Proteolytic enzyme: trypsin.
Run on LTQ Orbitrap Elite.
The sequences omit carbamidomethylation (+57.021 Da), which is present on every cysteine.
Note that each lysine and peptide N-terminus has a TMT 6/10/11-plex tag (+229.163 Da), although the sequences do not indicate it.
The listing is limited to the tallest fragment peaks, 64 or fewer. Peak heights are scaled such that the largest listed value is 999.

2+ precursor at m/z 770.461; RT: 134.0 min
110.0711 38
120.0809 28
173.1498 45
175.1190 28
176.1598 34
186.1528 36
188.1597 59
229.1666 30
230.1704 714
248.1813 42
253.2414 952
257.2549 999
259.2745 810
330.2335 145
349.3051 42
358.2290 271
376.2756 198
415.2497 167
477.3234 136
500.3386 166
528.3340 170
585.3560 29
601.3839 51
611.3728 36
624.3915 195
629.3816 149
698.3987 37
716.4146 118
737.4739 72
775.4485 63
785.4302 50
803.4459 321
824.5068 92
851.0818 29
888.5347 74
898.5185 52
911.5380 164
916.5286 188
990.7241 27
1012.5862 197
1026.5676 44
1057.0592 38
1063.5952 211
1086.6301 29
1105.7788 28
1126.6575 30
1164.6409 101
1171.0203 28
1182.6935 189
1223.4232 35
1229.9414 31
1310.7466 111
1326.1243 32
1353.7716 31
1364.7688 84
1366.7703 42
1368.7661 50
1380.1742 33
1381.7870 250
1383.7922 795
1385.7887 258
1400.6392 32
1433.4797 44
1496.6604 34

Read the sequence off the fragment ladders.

With m/z 770.461 and charge 2+, the precursor has a neutral mass of 1538.907 Da.

The y ladder begins at 19.018 (water plus a proton) and is read from the C-terminus:
y1 376.2756: +357.2578 = K(+229.16)
y2 477.3234: +101.0478 = T
y3 624.3915: +147.0681 = F
y4 737.4739: +113.0824 = L/I
y5 824.5068: +87.0329 = S
y6 911.5380: +87.0312 = S
y7 1012.5862: +101.0482 = T
y9 1182.6935: +170.1073 = a gap that may be A + V, or G + L/I (this step gives no order)
End of the y ladder to MH+: 357.22 = Q with the terminal +229.16

Reading from the N-terminal end, the b series starts at a proton (1.007):
b1 358.2290: +357.2217 = Q with the terminal +229.16
b2 415.2497: +57.0207 = G
b3 528.3340: +113.0843 = L/I
b4 629.3816: +101.0476 = T
b5 716.4146: +87.0330 = S
b6 803.4459: +87.0313 = S
b7 916.5286: +113.0827 = L/I
b8 1063.5952: +147.0666 = F
b9 1164.6409: +101.0457 = T
Difference between MH+ less water and the last b ion: 357.26 = K(+229.16)

The sequence assigned to this spectrum is QGLTSSLFTK, and its computed mass is 1538.907 Da. Note that the steps do not separate L from I.

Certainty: near certain, 99%
Fragment matches:
y1 +K: 376.2756
y2 +T: 477.3234
y3 +F: 624.3915
y4 +L: 737.4739
y5 +S: 824.5068
y6 +S: 911.5380
y7 +T: 1012.5862
y9 +GL: 1182.6935
b1 +Q: 358.2290
b2 +G: 415.2497
b3 +L: 528.3340
b4 +T: 629.3816
b5 +S: 716.4146
b6 +S: 803.4459
b7 +L: 916.5286
b8 +F: 1063.5952
b9 +T: 1164.6409
b4-H2O: 611.3728
b5-H2O: 698.3987
b6-H2O: 785.4302
b7-H2O: 898.5185
a1: 330.2335
a3: 500.3386
a4: 601.3839
a6: 775.4485
a7: 888.5347
imm F: 120.0809
tag ion: 230.1704